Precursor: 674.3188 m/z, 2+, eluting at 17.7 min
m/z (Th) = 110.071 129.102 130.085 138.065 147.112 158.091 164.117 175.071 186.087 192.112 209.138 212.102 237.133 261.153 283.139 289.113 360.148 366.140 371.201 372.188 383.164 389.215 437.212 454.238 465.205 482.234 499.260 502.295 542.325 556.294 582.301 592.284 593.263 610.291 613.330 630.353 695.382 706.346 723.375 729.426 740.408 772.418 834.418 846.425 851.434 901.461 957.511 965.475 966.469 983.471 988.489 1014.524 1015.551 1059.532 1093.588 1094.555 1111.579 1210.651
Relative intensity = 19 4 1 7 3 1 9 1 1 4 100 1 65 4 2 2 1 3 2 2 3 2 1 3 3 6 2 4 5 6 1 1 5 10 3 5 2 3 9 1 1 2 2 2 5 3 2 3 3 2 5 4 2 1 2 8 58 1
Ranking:
- SSNASETEPNAIK - 90%
Chemical formula: C54H90N16O24; Precursor error: -6.2 ppm; Explained intensity: 7%; Backbone bonds with an ion: 7 of 12; Species: Homo sapiens; Measured neutral mass: 1346.623 Da
Peak assignments:
  147.112 y1
  542.325 y5
  772.418 y7
  901.461 y8
  988.489 y9
  1059.532 y10
  175.071 b2
  289.113 b3
  360.148 b4
  129.102 y1-H2O
  130.085 y1-NH3

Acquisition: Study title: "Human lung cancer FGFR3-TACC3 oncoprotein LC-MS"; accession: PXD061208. Source species: Homo sapiens. Proteins were subjected to digestion with trypsin. Fragment spectra were generated by HCD and measured on Orbitrap Exploris 480.